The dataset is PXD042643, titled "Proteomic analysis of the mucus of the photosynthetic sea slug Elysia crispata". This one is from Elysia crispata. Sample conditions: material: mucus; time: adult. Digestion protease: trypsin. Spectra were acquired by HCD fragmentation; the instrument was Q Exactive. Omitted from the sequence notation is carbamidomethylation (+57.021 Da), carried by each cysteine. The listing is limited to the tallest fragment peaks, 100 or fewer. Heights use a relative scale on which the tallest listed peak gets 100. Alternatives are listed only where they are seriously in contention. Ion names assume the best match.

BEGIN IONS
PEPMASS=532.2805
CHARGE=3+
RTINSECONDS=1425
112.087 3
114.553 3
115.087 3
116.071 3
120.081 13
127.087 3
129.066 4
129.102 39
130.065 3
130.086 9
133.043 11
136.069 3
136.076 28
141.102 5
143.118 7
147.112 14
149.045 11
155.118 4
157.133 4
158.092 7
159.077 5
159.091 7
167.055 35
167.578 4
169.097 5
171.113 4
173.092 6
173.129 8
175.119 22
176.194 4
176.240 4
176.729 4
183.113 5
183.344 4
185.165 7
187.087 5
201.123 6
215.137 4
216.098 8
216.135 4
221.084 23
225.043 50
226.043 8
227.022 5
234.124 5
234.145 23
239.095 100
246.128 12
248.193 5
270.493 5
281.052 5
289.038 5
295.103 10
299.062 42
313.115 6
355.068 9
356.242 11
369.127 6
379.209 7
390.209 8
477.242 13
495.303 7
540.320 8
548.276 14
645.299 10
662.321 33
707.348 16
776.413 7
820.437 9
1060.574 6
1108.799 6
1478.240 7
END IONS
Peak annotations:
- 175.119: y1 +R
- 390.209: y3 +QS
- 477.242: y4 +S
- 548.276: y5 +A
- 662.321: y6 +N
- 379.209: b3 +LQH
- 707.348: b6 +AQE
- 820.437: b7 +L
- 158.092: y1-NH3
- 645.299: y6-NH3
- 112.087: imm(R-NH3)
Peptide: LQHAQELLNASQSR
Reliability: confident
Mods: none
Elemental formula: C66H111N23O23
Cleavages seen: 8 of 13
Protein match: BRO1 domain-containing protein (RRG08_045765, A0AAE1AZG1)
Protein's organism: Elysia crispata
Measured neutral mass: 1593.820 Da
Residues whose order the peaks leave open: L1-H3, A4-E6, Q12-S13